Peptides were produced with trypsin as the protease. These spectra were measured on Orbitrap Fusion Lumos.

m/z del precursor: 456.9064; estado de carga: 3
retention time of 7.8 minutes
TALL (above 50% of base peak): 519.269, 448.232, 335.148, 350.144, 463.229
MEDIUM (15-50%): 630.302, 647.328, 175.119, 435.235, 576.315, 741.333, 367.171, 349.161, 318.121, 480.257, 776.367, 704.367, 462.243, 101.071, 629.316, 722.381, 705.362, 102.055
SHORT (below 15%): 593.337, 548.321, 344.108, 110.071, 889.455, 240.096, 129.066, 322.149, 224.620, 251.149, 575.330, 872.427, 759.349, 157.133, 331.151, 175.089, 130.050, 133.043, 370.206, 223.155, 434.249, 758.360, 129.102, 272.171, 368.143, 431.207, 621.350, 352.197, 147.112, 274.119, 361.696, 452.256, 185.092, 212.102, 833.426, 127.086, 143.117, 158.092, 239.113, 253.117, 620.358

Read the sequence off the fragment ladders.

A neutral mass of 1367.697 Da follows from the precursor at m/z 456.9064 with charge 3+.

The y-ion series, read from the C-terminus, with a start of 19.018 (water plus a proton):
y1 175.119: +156.101 = R
y2 335.148: +160.029 = C(+57.02)
y3 448.232: +113.084 = L/I
y4 519.269: +71.037 = A
y5 647.328: +128.059 = Q
y6 776.367: +129.039 = E
y7 889.455: +113.088 = L/I
The last y ion falls 479.25 short of MH+, which corresponds to an unresolved gap

We read the b series from the N-terminus, starting from a proton (1.007):
b ion 367.171: +366.164 = an unresolved gap
b ion 480.257: +113.086 = L/I
b ion 593.337: +113.080 = L/I
b ion 722.381: +129.044 = E

That gives [gap 366.164]LLEQALC(cam)R; these steps do not settle the rest. I and L are not distinguished.

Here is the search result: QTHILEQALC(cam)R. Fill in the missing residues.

QTH weighs 366.165, for the gap of 366.164.
The peptide's calculated mass is 1367.698 Da.

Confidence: 99%
Fragment assignments:
101.07	a1
102.06	immonium E
110.07	immonium H
133.04	immonium C(cam)
158.09	y1-NH3
175.12	y1
212.10	b2-H2O
223.16	int HI-CO
224.62	y3++
239.11	int TH
251.15	int HI
274.12	int LC(cam)
318.12	y2-NH3
335.15	y2
349.16	b3-H2O
350.14	b3-NH3
352.20	int THI
361.70	b6++
367.17	b3
431.21	y3-NH3
448.23	y3
462.24	b4-H2O
463.23	b4-NH3
480.26	b4
519.27	y4
575.33	b5-H2O
576.32	b5-NH3
593.34	b5
630.30	y5-NH3
647.33	y5
704.37	b6-H2O
722.38	b6
758.36	y6-H2O
759.35	y6-NH3
776.37	y6
872.43	y7-NH3
889.46	y7